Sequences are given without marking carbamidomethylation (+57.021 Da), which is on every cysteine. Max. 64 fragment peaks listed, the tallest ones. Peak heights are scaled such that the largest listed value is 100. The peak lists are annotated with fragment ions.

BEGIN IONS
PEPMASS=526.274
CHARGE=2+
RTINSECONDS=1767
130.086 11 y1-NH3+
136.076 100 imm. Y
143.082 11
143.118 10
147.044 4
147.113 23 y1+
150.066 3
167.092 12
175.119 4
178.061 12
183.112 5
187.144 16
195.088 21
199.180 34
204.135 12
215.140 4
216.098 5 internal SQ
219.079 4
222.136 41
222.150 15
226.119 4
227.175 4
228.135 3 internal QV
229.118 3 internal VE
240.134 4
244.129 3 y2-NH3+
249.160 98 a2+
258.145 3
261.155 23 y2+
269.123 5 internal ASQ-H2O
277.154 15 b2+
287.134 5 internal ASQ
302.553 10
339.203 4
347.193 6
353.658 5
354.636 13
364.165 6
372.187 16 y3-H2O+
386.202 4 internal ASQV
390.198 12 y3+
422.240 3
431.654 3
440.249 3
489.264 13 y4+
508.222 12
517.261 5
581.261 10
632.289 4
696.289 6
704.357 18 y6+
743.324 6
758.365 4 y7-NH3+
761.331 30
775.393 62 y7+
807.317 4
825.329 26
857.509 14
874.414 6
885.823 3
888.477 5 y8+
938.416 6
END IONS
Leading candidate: YIASQVENK, 99%
Calculated monoisotopic mass: 1050.5346 Da
Bond coverage: 7 of 8
From protein: RNA helicase (KK1_014450, A0A151SW63)
Location: 1483-1491
Order not shown by the fragments: S4-Q5

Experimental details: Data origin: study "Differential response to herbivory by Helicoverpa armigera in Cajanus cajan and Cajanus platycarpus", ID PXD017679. The sample material stems from Cajanus cajan. Digestion: trypsin. Spectrometer: Q Exactive HF.